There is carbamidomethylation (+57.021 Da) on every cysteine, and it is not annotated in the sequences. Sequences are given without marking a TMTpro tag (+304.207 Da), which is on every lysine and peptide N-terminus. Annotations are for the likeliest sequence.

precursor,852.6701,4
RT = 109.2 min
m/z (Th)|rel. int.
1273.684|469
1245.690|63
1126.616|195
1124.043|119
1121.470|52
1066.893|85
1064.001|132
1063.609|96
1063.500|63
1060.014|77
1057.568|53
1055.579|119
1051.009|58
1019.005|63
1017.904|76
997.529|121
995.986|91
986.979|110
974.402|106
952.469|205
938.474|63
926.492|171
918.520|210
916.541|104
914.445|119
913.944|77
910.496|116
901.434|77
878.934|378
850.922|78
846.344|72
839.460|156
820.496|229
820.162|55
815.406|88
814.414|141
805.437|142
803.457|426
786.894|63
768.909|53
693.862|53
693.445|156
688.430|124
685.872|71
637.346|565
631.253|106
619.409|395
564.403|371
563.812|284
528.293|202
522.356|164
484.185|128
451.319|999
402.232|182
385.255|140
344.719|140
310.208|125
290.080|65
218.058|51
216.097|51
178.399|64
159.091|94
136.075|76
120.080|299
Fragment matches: 451.319 is y1 | 522.356 is y2 | 619.409 is y3 | 310.208 is y3^2+ | 901.434 is y5 | 805.437 is b5 | 918.520 is b6 | 1055.579 is b7 | 528.293 is b7^2+ | 1126.616 is b8 | 563.812 is b8^2+ | 1273.684 is b9 | 637.346 is b9^2+ | 685.872 is b10^2+ | 814.414 is b12^2+ | 878.934 is b13^2+ | 952.469 is b14^2+ | 995.986 is b15^2+ | 1060.014 is b16^2+ | 1124.043 is b17^2+ | 688.430 is y4-98 | 344.719 is y4-98^2+ | 803.457 is y5-98 | 402.232 is y5-98^2+ | 916.541 is y6-98 | 1063.609 is y7-98 | 1019.005 is y15-98^2+ | 986.979 is b15-18^2+ | 1051.009 is b16-18^2+ | 1245.690 is a9 | 216.097 is int NT | 290.080 is int CE | 484.185 is int PPCE | 631.253 is int PPCEF | 120.080 is immonium F
Ranking:
- ENTGVLHAFPPCEFSQQFLDS[Phospho]PAK, 99%
Mods: phosphorylation on S21; Molecular formula: C138[13C]14H230N33[15N]4O47PS; Error: -1.2 ppm; Explained intensity: 70%; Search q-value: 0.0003; Protein match: RNA-binding protein 15 (RBM15, Q96T37); Residues: 915-938; Protein's organism: Homo sapiens; Observed mass: 3406.651 Da; Residues whose order the peaks leave open: E1-V5, P11-C12, F18-L19, D20-S21

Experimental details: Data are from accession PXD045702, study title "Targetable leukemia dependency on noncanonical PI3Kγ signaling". Derived from Homo sapiens. Conditions of this sample: extract: phosphopeptide enrichment (Fe-NTA). The protein sample was treated with trypsin for digestion. Instrument: Orbitrap Fusion Lumos; fragmentation: HCD.